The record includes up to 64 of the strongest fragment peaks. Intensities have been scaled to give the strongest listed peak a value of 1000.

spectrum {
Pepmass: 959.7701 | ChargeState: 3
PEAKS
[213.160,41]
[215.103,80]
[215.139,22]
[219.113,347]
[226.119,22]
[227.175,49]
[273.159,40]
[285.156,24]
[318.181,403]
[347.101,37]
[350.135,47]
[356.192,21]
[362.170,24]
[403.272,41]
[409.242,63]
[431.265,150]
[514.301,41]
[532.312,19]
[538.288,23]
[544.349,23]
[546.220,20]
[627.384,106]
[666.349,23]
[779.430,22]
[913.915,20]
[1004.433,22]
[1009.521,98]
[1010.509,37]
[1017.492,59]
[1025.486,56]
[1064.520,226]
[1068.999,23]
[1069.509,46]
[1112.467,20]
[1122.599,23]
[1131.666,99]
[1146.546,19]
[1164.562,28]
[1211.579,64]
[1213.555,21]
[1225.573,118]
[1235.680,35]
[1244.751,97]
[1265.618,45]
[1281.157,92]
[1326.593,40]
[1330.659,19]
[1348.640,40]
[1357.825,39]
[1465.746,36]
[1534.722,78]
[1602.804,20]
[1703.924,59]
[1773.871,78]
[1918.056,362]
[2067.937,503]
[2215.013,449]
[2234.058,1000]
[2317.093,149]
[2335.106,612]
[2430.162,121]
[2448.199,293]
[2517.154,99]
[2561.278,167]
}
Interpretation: DVFSDVFPC[+57.0215]YLGEHFPVENATMFR - 90%
Chemical formula: C132H185N31O38S2; Bond coverage: 8 of 23; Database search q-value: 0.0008
Annotated peaks: y17+ at 2067.937; y18+ at 2215.013; y9+ at 1064.520; b2+ at 215.103; y13+ at 1534.722; y10+ at 1211.579; int FSD at 350.135; y11+ at 1348.640; b3+ at 362.170; b5-H2O+ at 546.220

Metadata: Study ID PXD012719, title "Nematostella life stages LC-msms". Species of origin: Nematostella vectensis. The digesting enzyme was trypsin. Acquired on Q Exactive. Fragment m/z values are singly charged equivalents where a charge could be assigned, and as recorded otherwise.